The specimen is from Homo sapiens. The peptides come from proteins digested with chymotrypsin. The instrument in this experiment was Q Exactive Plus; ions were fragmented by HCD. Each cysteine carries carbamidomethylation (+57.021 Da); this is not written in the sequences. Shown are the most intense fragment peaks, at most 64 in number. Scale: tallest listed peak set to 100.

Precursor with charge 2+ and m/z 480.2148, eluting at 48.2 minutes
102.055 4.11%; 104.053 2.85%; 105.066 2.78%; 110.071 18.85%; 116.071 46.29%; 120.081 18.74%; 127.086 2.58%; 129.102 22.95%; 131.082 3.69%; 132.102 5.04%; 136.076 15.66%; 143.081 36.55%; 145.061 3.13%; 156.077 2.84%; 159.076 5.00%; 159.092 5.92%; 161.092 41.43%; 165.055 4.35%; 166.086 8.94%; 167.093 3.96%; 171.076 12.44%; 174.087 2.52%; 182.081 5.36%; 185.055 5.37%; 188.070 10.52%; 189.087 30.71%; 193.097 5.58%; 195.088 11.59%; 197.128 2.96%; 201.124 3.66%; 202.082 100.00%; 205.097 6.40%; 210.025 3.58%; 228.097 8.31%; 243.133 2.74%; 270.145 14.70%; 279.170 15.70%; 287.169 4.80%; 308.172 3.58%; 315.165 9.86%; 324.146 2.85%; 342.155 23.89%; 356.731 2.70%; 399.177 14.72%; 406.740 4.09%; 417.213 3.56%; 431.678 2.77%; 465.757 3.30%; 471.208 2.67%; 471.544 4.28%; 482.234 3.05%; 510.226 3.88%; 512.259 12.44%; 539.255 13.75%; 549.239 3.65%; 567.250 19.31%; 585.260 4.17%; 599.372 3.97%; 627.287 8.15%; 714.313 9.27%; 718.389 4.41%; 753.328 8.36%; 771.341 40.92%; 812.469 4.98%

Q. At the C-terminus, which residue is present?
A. The residue is tryptophan (W).

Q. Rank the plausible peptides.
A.
- STGSDLGHW (confidence 99%)

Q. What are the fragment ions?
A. 161.09 [a2] | 771.34 [y7] | 189.09 [b2] | 342.16 [y2] | 110.07 [Imm-H] | 399.18 [y3] | 171.08 [b2-H2O] | 512.26 [y4] | 714.31 [y6] | 753.33 [y7-H2O] | 228.10 [b3-H2O] | 627.29 [y5] | 205.10 [y1] | 159.09 [Imm-W] | 308.17 [int(LGH)] | 324.15 [y2-H2O] | 471.21 [p-H2O++]

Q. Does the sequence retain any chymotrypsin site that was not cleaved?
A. No cut occurred after L6, so the count is 1.

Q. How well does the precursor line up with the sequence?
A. theoretical_mz=480.2145; error=+0.6 ppm.